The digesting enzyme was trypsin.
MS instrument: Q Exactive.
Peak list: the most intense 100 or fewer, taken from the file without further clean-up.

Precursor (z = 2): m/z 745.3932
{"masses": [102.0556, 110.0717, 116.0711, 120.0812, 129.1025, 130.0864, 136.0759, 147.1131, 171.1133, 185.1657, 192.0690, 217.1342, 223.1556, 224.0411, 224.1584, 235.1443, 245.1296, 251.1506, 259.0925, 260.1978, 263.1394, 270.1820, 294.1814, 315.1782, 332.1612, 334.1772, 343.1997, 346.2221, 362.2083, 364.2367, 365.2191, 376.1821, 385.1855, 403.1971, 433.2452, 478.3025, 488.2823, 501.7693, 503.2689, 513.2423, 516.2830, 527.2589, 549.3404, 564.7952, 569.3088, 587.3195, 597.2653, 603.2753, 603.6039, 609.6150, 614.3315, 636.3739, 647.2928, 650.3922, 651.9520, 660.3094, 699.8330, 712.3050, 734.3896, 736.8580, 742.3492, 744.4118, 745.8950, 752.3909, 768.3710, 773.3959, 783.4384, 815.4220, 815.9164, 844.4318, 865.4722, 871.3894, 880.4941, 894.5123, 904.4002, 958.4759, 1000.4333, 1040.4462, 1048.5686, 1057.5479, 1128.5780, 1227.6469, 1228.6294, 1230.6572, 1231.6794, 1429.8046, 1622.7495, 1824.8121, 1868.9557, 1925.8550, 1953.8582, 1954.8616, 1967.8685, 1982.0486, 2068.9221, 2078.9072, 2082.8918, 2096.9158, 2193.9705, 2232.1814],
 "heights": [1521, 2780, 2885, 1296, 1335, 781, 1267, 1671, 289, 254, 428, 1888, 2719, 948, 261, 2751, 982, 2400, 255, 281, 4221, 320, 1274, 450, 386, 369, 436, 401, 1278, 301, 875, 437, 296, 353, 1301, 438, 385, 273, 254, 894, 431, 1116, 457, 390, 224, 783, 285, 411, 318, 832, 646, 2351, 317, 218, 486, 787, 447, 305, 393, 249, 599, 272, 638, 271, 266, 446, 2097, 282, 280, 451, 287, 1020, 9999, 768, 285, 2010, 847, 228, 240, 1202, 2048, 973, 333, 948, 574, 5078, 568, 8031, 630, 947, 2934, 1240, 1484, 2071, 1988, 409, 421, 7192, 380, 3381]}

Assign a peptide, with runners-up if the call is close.
VYVAVNAIFHNDK
Estimated confidence: 0.99

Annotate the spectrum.
immonium H at 110.0717; immonium F at 120.0812; y1-18 at 129.1025; y1-17 at 130.0864; immonium Y at 136.0759; y1 at 147.1131; a2 at 235.1443; b2-18 at 245.1296; b2 at 263.1394; int VAV at 270.1820; int YVA at 334.1772; b3 at 362.2083; y3 at 376.1821; b4 at 433.2452; y4 at 513.2423; y10^2+ at 564.7952; y11^2+ at 614.3315; y5 at 660.3094; y6 at 773.3959; y7 at 844.4318; y8 at 958.4759; y9 at 1057.5479; y10 at 1128.5780; y11 at 1227.6469

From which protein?
tRNA hydroxylation protein P2 (trhP2, O32035), residues 61 to 73.